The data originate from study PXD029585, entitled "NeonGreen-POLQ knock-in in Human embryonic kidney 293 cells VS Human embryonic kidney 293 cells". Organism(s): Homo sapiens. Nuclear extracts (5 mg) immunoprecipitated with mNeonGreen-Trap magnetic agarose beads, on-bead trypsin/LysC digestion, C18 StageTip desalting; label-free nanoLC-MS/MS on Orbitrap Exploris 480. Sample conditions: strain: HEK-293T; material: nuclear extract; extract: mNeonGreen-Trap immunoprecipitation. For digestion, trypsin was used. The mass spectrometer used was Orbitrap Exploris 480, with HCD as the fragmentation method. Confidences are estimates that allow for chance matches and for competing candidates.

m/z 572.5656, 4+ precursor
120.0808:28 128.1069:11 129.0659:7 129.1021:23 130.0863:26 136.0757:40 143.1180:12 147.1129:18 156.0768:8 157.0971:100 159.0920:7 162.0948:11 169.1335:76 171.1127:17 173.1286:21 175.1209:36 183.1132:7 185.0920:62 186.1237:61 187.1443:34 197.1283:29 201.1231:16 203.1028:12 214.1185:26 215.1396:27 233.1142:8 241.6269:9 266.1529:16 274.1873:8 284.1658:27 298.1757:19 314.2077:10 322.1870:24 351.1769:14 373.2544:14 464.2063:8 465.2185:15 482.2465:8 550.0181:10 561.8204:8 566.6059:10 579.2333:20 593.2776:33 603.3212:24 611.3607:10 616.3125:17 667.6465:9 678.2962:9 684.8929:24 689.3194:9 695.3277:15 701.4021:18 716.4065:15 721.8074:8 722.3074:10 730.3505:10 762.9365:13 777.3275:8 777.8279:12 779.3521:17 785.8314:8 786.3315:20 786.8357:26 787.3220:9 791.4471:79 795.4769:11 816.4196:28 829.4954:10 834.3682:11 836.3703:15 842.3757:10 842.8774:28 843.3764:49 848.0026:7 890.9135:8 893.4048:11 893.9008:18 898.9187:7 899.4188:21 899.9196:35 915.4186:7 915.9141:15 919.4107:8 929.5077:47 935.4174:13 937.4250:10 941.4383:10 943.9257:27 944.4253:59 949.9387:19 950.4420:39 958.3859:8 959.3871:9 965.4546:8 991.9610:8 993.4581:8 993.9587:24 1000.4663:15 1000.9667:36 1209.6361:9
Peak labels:
120.0808  imm. F
175.1209  y1
233.1142  b5²⁺
274.1873  y2
284.1658  y5-H2O²⁺
351.1769  b4
373.2544  y3
465.2185  b5
561.8204  y10²⁺
593.2776  b6
611.3607  y11²⁺
684.8929  y12²⁺
762.9365  y14²⁺
791.4471  y15²⁺
795.4769  y7
848.0026  y16²⁺
Interpretation: HGGVNQLGGVFVNGRPLPDVVR
Assignment confidence: 0.99
PTMs: none
Precursor mass error: -0.5 ppm
Share of listed intensity explained: 17%
Backbone bonds with an ion: 12 of 21
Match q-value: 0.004
Precursor neutral mass: 2286.233 Da
Specificity: one end was not made by the enzyme
Order not fixed by the main ion series: H1-V4, G9-V10, N13-R15, P16-D19